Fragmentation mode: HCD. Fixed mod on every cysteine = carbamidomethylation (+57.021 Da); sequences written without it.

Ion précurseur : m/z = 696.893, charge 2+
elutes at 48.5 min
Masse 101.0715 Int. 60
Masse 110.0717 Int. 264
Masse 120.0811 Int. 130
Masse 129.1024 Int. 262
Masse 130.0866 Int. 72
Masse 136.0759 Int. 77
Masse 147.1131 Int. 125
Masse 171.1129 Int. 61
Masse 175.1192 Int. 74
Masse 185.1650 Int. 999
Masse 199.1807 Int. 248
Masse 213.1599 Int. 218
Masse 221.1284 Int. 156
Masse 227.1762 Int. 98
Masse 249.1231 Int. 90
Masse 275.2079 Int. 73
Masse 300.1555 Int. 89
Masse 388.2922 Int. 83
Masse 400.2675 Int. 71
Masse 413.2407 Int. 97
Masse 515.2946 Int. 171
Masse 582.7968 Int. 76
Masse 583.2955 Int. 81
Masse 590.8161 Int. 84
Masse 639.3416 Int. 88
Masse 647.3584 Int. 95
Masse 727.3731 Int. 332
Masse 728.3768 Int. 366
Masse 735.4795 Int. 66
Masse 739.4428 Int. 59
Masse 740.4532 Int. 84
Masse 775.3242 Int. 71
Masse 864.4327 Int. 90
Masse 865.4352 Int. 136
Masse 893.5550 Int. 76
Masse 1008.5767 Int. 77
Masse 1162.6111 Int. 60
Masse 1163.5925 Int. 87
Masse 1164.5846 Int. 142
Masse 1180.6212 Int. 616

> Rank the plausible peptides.
VIGDDSAFTVLKK
Confidence: near certain, 99%

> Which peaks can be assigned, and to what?
y1 147.1131
y2 275.2079
y3 388.2922
y6 735.4795
y8 893.5550
y9 1008.5767
y11 1180.6212
y11 2+ 590.8161
y12 2+ 647.3584
b2 213.1599
y1-H2O 129.1024
y1-NH3 130.0866
y11-H2O 1162.6111
y11-NH3 1163.5925
a2 185.1650
int. IG 171.1129
int. FT-CO 221.1284
int. FT 249.1231
Imm-F 120.0811
Probable co-eluting peptide: IIGELHPDDRPK [z=2] - b2 227.1762, y3 400.2675, b4 413.2407, y4 515.2946, y6 727.3731, y7 864.4327